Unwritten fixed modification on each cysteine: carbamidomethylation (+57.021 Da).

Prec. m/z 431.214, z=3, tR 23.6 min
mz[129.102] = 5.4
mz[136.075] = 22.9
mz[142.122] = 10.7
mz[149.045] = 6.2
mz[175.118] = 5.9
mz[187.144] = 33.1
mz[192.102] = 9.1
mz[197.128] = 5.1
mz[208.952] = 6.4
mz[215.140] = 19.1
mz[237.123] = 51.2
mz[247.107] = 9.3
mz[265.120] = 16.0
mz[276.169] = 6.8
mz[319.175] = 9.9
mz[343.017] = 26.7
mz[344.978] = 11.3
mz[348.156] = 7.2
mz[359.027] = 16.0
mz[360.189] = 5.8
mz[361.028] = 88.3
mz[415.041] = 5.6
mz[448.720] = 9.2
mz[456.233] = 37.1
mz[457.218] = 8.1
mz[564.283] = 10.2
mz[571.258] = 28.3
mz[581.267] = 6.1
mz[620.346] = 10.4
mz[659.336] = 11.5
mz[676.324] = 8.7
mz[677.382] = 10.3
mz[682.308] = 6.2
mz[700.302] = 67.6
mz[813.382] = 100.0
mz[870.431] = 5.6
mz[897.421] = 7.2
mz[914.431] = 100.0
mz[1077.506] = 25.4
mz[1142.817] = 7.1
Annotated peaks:
175.118,y1+
319.175,y3+
456.233,y4+
571.258,y5+
700.302,y6+
813.382,y7+
914.431,y8+
1077.506,y9+
215.140,b2+
897.421,y8-NH3+
448.720,y8-H2O++
581.267,y10-NH3++
197.128,b2-H2O+
360.189,b3-H2O+
187.144,a2+
237.123,int. TY-CO
247.107,int. TY-H2O
265.120,int. TY
136.075,immonium Y
Ranked matches:
1) ITYTLEDHSGR 0.99
Modifications: none
Matched intensity: 67%
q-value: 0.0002
Precursor neutral mass: 1290.620 Da
Order not fixed by the main ion series: I1-T2, S9-G10

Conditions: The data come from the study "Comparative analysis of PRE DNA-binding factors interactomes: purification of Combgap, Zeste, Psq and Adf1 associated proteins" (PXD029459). The material is from Drosophila melanogaster. Affinity purification coupled to mass spectrometry was used to identify proteins associated with four Polycomb Response Element DNA-binding factors (Combgap, Psq, Zeste and Adf1) in Drosophila. Nuclear extracts from S2 cells were immunoprecipitated with polyclonal antibodies against each factor or with non-immune rabbit IgG as a control, each in triplicate. The sample: strain: S2 cells; material: nuclear extract; extract: immunoprecipitation eluate. Protein digestion was performed with trypsin. Note that the instrument was Orbitrap Fusion Lumos.